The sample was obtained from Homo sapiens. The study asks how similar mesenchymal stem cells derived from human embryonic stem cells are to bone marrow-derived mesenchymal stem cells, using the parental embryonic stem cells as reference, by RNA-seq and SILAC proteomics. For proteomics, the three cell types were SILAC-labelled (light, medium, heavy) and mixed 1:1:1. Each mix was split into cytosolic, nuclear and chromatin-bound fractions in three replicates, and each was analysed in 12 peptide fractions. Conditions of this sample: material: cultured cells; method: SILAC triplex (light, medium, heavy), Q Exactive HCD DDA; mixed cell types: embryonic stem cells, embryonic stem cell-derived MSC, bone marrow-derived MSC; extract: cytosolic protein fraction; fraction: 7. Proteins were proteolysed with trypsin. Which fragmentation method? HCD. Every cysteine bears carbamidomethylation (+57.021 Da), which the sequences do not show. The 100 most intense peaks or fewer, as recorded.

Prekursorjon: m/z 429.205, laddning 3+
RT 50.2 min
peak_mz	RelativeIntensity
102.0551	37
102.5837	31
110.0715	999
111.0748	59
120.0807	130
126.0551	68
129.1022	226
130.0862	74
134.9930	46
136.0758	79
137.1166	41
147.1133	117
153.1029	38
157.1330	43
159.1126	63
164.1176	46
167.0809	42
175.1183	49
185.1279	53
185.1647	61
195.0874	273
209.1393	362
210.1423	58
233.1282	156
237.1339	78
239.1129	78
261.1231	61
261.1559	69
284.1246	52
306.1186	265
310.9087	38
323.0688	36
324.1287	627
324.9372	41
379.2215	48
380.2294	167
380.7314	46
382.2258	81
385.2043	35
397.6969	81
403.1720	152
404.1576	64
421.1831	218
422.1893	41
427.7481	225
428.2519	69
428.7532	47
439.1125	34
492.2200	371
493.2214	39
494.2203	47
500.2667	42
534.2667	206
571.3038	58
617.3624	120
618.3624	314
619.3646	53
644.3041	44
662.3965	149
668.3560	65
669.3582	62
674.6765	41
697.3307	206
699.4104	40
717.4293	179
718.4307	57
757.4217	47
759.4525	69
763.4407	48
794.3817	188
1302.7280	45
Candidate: HGEPAPYLCNK
Est. probability: 99%
Modifications: only the fixed ones | Chemical formula: C56H84N16O17S | Matched intensity: 56% | Bond coverage: 8 of 10 | Protein match: Protein-tyrosine sulfotransferase 1 (TPST1, O60507) | Location: 149-159 | Protein's organism: Homo sapiens | Observed mass: 1284.593 Da | Order not shown by the fragments: H1-G2, L8-C9
Peak identities:
- 110.0715: imm. H
- 324.1287: b3
- 492.2200: b5
- 195.0874: b2
- 306.1186: b3-H2O
- 129.1022: y1-H2O
- 421.1831: b4
- 534.2667: y4
- 697.3307: y5
- 794.3817: y6
- 233.1282: int(PY-CO)
- 403.1720: b4-H2O
- 147.1133: y1
- 397.6969: y6++
- 136.0758: imm. Y
- 130.0862: y1-NH3
- 261.1559: y2
- 404.1576: y3-NH3
- 261.1231: int(PY)
- 111.0748: imm. H isotope
- 284.1246: int(GEP)
- 422.1893: b4 isotope
- 493.2214: b5 isotope
- 102.0551: imm. E